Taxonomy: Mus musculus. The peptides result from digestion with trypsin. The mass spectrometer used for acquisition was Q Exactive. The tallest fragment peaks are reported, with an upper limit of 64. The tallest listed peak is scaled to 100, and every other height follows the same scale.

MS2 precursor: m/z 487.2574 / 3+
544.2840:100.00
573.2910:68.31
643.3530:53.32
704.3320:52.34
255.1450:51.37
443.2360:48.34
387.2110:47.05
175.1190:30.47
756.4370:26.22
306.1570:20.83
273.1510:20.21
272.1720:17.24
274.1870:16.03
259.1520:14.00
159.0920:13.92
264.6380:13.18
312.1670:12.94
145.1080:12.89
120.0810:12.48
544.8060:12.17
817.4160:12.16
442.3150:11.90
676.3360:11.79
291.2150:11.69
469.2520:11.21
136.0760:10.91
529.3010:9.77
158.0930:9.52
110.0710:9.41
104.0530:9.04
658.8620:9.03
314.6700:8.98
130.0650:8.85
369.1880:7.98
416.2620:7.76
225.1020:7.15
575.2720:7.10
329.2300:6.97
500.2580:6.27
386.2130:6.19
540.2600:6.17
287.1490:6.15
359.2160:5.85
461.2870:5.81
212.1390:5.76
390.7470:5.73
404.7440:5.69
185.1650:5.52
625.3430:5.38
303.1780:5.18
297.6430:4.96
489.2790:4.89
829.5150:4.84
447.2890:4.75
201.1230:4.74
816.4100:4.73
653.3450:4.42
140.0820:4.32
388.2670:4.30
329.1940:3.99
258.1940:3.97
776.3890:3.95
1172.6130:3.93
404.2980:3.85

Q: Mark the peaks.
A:
175.1190,y1 +R
272.1720,y2 +P
386.2130,y3 +N
443.2360,y4 +G
544.2840,y5 +T
643.3530,y6 +V
756.4370,y7 +L
259.1520,b1 +(+144.10)-N
387.2110,b2 +Q
573.2910,b3 +W
704.3320,b4 +M
817.4160,b5 +L
158.0930,y1-NH3
255.1450,y2-NH3
369.1880,y3-NH3
625.3430,y6-H2O
359.2160,a2
676.3360,a4
201.1230,internal-VT
104.0530,M immonium
159.0920,W immonium
145.1080,cleaved tag

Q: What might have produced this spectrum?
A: (+144.10)-NQWMLVTGNPR
Chance of being right: 0.99